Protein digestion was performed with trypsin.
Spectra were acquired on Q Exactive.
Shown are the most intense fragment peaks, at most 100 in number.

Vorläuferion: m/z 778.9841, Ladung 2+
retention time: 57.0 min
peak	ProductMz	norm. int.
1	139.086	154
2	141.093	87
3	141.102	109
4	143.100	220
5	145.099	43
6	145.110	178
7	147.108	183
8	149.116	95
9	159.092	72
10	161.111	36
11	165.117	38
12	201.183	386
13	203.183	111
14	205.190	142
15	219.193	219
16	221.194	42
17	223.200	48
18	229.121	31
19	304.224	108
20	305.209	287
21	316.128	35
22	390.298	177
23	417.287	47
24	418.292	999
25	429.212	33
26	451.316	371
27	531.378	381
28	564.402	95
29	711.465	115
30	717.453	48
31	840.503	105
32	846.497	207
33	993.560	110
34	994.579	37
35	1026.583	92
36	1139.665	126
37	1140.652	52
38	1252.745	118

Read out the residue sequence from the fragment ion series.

The neutral mass is 1555.954 Da for the 2+ precursor at m/z 778.9841.

y ladder (C-terminus first), start = water + proton (19.018):
y1 451.316: +432.298 = K(+304.21)
y2 564.402: +113.086 = L/I
y3 711.465: +147.063 = F
y4 840.503: +129.038 = tentatively E
y5 1026.583: +186.080 = W
y6 1139.665: +113.082 = L/I
Subtracting the last y ion from MH+: 417.30 = L/I with the terminal +304.21

Take a proton (1.007) as the start and read the b series from the N-terminus:
b1 418.292: +417.285 = L/I with the terminal +304.21
b2 531.378: +113.086 = L/I
b3 717.453: +186.075 = W
b4 846.497: +129.044 = tentatively E
b5 993.560: +147.063 = F
Gap between the last b ion and the whole peptide (MH+, less water): 545.39 = a gap, perhaps K(+304.21) + L/I

So far the sequence reads (itraq8)-LLW(129.044 Da)FLK(itraq8), with masses in place of the unread parts. I and L are not distinguished.

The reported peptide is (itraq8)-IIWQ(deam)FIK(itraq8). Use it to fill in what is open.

129.044 Da is Q(deam), whose residues add up to 129.043.
The peptide's calculated mass is 1555.959 Da.

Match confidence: almost certain
Ion assignments: imm. W at 159.092; intact tag at 305.209; int WQ(deam) at 316.128; a_1 at 390.298; b_1 at 418.292; int IWQ(deam) at 429.212; y_1 at 451.316; b_2 at 531.378; y_2 at 564.402; y_3 at 711.465; b_3 at 717.453; y_4 at 840.503; b_4 at 846.497; b_5 at 993.560; y_5 at 1026.583; y_6 at 1139.665